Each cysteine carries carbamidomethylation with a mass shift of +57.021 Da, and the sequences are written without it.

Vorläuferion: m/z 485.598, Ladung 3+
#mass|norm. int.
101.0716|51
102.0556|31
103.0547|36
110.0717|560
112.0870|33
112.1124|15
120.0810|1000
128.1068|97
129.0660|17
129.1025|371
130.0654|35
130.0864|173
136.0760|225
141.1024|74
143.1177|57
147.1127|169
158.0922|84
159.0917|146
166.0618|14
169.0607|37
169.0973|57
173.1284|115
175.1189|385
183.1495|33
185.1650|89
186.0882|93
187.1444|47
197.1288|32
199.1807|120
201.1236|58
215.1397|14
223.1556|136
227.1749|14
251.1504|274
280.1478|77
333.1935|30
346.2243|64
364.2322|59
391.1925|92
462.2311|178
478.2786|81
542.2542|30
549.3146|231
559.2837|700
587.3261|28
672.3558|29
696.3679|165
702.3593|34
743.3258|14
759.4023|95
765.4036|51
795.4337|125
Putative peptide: HLLNAFSLPASER
Estimated probability: 0.99
Molecular formula: C65H103N19O19 | Monoisotopic mass: 1453.7678 Da
Annotation: 102.0556 (immonium E), 110.0717 (immonium H), 112.0870 (immonium R-NH3), 120.0810 (immonium F), 141.1024 (int. PA-CO), 158.0922 (y1-NH3), 169.0973 (int. PA), 173.1284 (int. SL-CO), 175.1189 (y1), 186.0882 (int. NA), 199.1807 (int. LL-CO), 201.1236 (int. SL), 223.1556 (a2), 227.1749 (int. LL), 251.1504 (b2), 280.1478 (y5++), 346.2243 (b3-H2O), 364.2322 (b3), 391.1925 (y3), 462.2311 (y4), 478.2786 (b4), 542.2542 (y5-NH3), 549.3146 (b5), 559.2837 (y5), 759.4023 (y7), 765.4036 (b7-H2O)

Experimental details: Species: Arabidopsis thaliana. The sample: strain: Col-0; material: roots; treatment: naphthyl acetic acid; dose: 5 µM; time: 3 days after treatment (17 days growth); medium: 0.3x Murashige and Skoog, 1% sucrose, liquid; extract: anti-GFP co-immunoprecipitation of crosslinked microsomes. Digestion was done with trypsin. Mass spectrometer used: Q Exactive.